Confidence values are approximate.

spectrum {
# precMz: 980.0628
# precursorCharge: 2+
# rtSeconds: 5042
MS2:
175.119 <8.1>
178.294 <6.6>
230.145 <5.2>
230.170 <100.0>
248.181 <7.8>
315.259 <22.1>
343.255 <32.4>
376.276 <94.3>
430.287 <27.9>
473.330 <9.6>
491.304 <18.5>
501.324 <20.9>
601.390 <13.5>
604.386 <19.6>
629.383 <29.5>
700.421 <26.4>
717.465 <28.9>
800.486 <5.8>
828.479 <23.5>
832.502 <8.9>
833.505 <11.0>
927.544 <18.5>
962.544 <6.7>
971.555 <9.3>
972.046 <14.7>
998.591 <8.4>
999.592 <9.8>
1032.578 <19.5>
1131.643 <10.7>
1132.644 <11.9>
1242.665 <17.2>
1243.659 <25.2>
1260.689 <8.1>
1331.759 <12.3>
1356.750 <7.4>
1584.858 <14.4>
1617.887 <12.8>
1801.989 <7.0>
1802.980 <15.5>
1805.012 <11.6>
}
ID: (+229.16)-LSAQAQVAEDILDK(+229.16) (0.99)
PTMs: a TMT 6/10/11-plex tag on the N-terminus and a TMT 6/10/11-plex tag on K14
Molecular formula: C80[13C]8H149N19[15N]2O28
Theoretical neutral mass: 1958.1090 Da
Mass error: +1.0 ppm
Bond coverage: 13 of 13
Measured neutral mass: 1958.111 Da
Matched peaks:
* 376.276 = y1
* 491.304 = y2
* 604.386 = y3
* 717.465 = y4
* 832.502 = y5
* 1032.578 = y7
* 1131.643 = y8
* 343.255 = b1
* 430.287 = b2
* 501.324 = b3
* 629.383 = b4
* 700.421 = b5
* 828.479 = b6
* 927.544 = b7
* 998.591 = b8
* 1242.665 = b10
* 315.259 = a1
* 473.330 = a3
* 601.390 = a4
* 800.486 = a6
* 971.555 = parent-NH3++
* 230.170 = intact tag
* 999.592 = b8 isotope
* 1132.644 = y8 isotope
* 1243.659 = b10 isotope

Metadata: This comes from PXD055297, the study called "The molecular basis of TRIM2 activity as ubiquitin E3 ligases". Species in the dataset: Homo sapiens and Mus musculus. Sample details: method: TMT isobaric labelling, high pH reversed-phase fractionation, nanoLC-MS/MS DDA; fraction: fraction 11. Proteolysis was carried out with trypsin. MS2 fragmentation method: HCD.